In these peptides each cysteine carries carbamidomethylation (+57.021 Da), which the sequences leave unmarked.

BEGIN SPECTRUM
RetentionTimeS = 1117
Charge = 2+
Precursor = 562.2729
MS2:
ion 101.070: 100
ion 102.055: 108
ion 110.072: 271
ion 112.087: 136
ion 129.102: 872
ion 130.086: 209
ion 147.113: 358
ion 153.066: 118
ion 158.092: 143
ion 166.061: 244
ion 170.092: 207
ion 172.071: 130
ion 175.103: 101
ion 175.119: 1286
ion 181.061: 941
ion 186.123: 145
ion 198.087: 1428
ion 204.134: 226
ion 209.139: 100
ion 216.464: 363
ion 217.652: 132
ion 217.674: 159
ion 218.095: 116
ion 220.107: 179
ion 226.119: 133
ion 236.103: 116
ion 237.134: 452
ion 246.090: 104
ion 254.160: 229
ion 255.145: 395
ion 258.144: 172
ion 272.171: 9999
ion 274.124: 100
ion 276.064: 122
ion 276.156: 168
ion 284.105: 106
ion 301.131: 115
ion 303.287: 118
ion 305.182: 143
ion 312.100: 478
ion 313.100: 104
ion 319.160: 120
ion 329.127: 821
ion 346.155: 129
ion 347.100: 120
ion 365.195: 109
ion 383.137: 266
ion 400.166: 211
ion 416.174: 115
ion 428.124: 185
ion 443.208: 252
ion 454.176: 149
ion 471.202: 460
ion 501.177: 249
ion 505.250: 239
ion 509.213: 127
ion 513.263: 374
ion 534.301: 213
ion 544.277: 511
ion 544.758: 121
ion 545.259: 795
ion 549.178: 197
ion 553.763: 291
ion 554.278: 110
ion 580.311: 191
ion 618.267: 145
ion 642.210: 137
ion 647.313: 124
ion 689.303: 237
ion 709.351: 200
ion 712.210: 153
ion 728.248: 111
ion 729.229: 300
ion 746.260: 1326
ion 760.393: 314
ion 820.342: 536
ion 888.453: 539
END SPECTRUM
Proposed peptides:
#1 NGDKEFQTGK - 0.90
PTMs: none | Monoisotopic mass: 1122.5306 Da | Share of listed intensity explained: 11% | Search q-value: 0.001 | Residues whose order the peaks leave open: D3-K4
Interpreted peaks: 147.113 is y1+ | 204.134 is y2+ | 305.182 is y3+ | 580.311 is y5+ | 709.351 is y6+ | 505.250 is y9++ | 172.071 is b2+ | 346.155 is b6++ | 129.102 is y1-H2O+ | 130.086 is y1-NH3+ | 186.123 is y2-H2O+ | 553.763 is precursor-NH3++ | 101.070 is immonium Q | 102.055 is immonium E

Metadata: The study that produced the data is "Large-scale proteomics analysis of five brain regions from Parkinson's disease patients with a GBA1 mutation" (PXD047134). The specimen is from Homo sapiens. Sample details: material: brain tissue; clinical group: idiopathic Parkinson's disease. Digested with trypsin. Recorded with HCD fragmentation (instrument: Q Exactive HF).